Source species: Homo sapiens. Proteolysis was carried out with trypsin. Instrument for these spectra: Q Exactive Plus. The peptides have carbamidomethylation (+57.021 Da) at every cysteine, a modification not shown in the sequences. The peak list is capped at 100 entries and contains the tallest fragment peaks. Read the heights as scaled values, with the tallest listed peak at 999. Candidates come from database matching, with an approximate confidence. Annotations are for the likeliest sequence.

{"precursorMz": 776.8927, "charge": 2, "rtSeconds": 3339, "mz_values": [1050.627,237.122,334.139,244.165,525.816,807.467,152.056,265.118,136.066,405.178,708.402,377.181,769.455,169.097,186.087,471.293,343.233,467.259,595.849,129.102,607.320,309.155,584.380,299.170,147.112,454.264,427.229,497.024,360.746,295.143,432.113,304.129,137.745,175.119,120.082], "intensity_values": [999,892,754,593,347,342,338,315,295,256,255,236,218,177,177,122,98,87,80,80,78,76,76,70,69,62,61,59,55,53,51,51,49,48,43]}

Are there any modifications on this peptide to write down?
Yes, as follows: phosphorylation on S3.

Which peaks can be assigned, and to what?
147.11 -> y1, 244.17 -> y2, 343.23 -> y3, 471.29 -> y4, 584.38 -> y5, 769.46 -> y7, 1050.63 -> y10, 525.82 -> y10++, 265.12 -> b2, 432.11 -> b3, 129.10 -> y1-H2O, 454.26 -> y4-NH3, 595.85 -> y12-H3PO4++, 334.14 -> b3-H3PO4, 405.18 -> b4-H3PO4, 237.12 -> a2, 169.10 -> int. AP, 186.09 -> int. NA, 299.17 -> int. AIN, 427.23 -> int. NAIQ, 467.26 -> int. PAINA

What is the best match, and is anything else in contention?
TYS(ph)APAINAIQVPK (firm, 99%)